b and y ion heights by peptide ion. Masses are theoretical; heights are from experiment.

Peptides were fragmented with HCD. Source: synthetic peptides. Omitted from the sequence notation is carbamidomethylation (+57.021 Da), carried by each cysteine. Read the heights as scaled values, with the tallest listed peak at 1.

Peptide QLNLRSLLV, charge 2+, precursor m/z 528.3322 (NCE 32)
118.086:0.230 y1
231.170:0.330 y2
242.150:0.100 b2
356.709:0.040 b6²⁺
469.793:0.120 b8²⁺
587.388:0.140 y5
700.472:0.170 y6
712.410:0.090 b6
814.515:1.000 y7
825.494:0.310 b7
927.599:0.210 y8
938.578:0.130 b8

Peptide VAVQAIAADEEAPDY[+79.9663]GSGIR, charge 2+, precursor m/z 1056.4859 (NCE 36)
171.113:0.460 b2
175.119:0.300 y1
270.181:0.100 b3
288.203:0.070 y2
398.240:0.110 b4
469.277:0.430 b5
489.278:0.100 y5
582.361:0.070 b6
732.308:0.680 y6
847.335:0.090 y7
944.387:1.000 y8
1015.424:0.600 y9
1273.510:0.210 y11
1388.537:0.290 y12
1459.574:0.380 y13
1530.611:0.440 y14
1643.695:0.100 y15

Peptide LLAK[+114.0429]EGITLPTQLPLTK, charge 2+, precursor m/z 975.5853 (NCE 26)
147.113:0.050 y1
227.175:0.050 b2
248.160:0.050 y2
298.213:0.020 b3
458.297:0.600 y4
540.350:0.260 b4
571.381:0.100 y5
669.393:0.300 b5
699.440:0.030 y6
726.414:0.070 b6
826.983:0.240 y14²⁺
839.499:0.370 b7
862.501:0.330 y15²⁺
897.540:1.000 y8
919.043:0.100 y16²⁺
940.546:0.170 b8
1010.624:0.260 y9
1053.630:0.450 b9
1111.672:0.610 y10
1224.756:0.090 y11
1281.778:0.530 y12
1379.789:0.050 b12
1410.820:0.340 y13
1492.873:0.220 b13

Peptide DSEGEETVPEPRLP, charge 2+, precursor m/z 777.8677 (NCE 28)
116.071:0.020 y1
203.066:0.020 b2
332.109:0.020 b3
389.130:0.020 b4
482.309:0.230 y4
518.173:0.050 b5
611.351:0.020 y5
647.216:0.040 b6
708.404:1.000 y6
748.263:0.060 b7
807.472:0.100 y7
847.332:0.060 b8
908.520:0.120 y8
1037.563:0.090 y9
1166.605:0.020 y10
1223.627:0.040 y11

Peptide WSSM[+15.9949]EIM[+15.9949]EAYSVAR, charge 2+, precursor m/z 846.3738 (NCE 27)
175.119:0.170 y1
246.156:0.420 y2
274.119:0.180 b2
345.224:0.190 y3
361.151:0.050 b3
432.257:0.590 y4
471.721:0.050 y8²⁺
508.186:0.100 b4
595.320:0.510 y5
637.229:0.140 b5
666.357:0.410 y6
709.818:0.310 y12²⁺
750.313:0.110 b6
753.334:0.110 y13²⁺
795.400:0.530 y7
942.435:1.000 y8
1026.391:0.020 b8
1055.519:0.470 y9
1097.428:0.050 b9
1184.562:0.380 y10
1260.491:0.040 b10
1331.597:0.130 y11
1418.629:0.190 y12
1505.661:0.130 y13

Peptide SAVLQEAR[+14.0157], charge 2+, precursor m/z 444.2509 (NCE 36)
159.076:0.500 b2
189.135:0.320 y1
258.145:0.260 b3
259.140:0.020 y4²⁺
260.172:0.260 y2
315.682:0.020 y5²⁺
389.214:0.320 y3
517.273:0.770 y4
630.357:1.000 y5
729.425:0.290 y6

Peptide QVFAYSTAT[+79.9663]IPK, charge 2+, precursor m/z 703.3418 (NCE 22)
147.113:0.070 y1
228.134:0.690 b2
244.166:0.770 y2
357.250:0.080 y3
375.203:0.150 b3
446.240:0.160 b4
516.244:0.080 y9²⁺
589.778:0.220 y10²⁺
609.303:0.250 b5
710.348:0.180 y6
797.380:0.800 y7
960.444:0.720 y8
1031.481:0.360 y9
1178.549:1.000 y10

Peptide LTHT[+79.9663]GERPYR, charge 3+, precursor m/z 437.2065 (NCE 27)
175.119:0.052 y1
215.139:0.364 b2
296.172:0.091 y4²⁺
352.198:0.039 b3
360.693:0.039 y5²⁺
389.204:0.455 y6²⁺
435.235:0.260 y3
438.192:0.078 b7²⁺
479.711:0.078 y7²⁺
548.240:0.662 y8²⁺
598.764:1.000 y9²⁺
777.400:0.065 y6
958.414:0.039 y7

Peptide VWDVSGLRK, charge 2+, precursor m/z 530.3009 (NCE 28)
147.113:0.079 y1
286.155:0.254 b2
387.727:0.032 y7²⁺
401.182:0.270 b3
473.319:0.111 y4
480.767:0.333 y8²⁺
500.250:0.016 b4
560.352:0.349 y5
659.420:0.270 y6
774.447:1.000 y7
913.489:0.032 b8
960.526:0.127 y8

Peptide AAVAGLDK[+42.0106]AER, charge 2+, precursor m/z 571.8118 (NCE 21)
143.081:0.080 b2
175.119:0.060 y1
242.150:0.490 b3
304.162:0.070 y2
313.187:0.330 b4
370.208:0.090 b5
375.199:0.070 y3
415.722:0.020 y7²⁺
451.241:0.250 y8²⁺
483.293:0.110 b6
500.775:0.680 y9²⁺
536.293:0.050 y10²⁺
545.304:0.090 y4
598.320:0.030 b7
660.331:0.320 y5
768.425:0.030 b8
773.415:0.160 y6
830.437:1.000 y7
839.462:0.040 b9
901.474:0.810 y8
968.505:0.040 b10
1000.542:0.090 y9